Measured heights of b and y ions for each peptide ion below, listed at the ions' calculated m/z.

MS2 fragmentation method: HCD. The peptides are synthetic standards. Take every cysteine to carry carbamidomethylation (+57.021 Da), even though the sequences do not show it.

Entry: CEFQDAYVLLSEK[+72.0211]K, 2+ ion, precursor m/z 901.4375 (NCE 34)
147.113 21 y1
347.229 90 y2
476.271 20 y3
563.304 100 y4
676.388 67 y5
680.234 3 b5
789.472 73 y6
888.540 38 y7
1051.603 41 y8
1122.641 31 y9
1237.667 56 y10
1365.726 20 y11
1512.794 20 y12

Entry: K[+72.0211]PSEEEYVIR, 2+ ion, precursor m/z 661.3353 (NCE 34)
175.119 28 y1
288.203 6 y2
298.176 22 b2
385.208 10 b3
387.271 6 y3
514.251 2 b4
550.335 12 y4
561.277 33 y9(2+)
643.293 3 b5
679.377 16 y5
772.336 2 b6
808.420 27 y6
937.463 35 y7
1024.495 90 y8
1034.468 4 b8
1121.547 100 y9

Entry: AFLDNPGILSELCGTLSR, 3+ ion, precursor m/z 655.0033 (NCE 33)
175.119 25 y1
219.113 24 b2
262.151 14 y2
332.197 6 b3
347.171 5 y6(2+)
375.235 9 y3
447.224 2 b4
476.283 13 y4
533.304 70 y5
561.267 15 b5
693.335 100 y6
701.872 4 y13(2+)
715.341 9 b7
806.419 46 y7
828.425 15 b8
935.461 19 y8
941.509 5 b9
1022.494 55 y9
1135.578 24 y10
1248.662 3 y11

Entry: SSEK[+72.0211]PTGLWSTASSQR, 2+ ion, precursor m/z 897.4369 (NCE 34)
175.071 2 b2
175.119 13 y1
303.178 2 y2
304.114 2 b3
477.242 3 y4
504.230 6 b4
548.279 4 y5
645.826 4 y12(2+)
649.326 6 y6
736.358 15 y7
922.438 27 y8
1035.522 5 y9
1092.543 13 y10
1193.591 10 y11
1246.595 4 b11
1290.644 100 y12
1404.664 2 b13
1490.760 2 y13

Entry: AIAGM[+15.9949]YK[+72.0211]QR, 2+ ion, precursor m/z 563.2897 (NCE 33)
175.119 18 y1
185.128 67 b2
256.166 7 b3
303.178 20 y2
313.187 3 b4
333.682 2 y4(2+)
407.200 12 y5(2+)
435.711 6 y6(2+)
460.222 1 b5
471.229 7 y7(2+)
503.294 30 y3
527.771 1 y8(2+)
623.286 1 b6
666.357 62 y4
813.392 12 y5
823.402 1 b7
870.414 51 y6
941.451 100 y7
1054.535 1 y8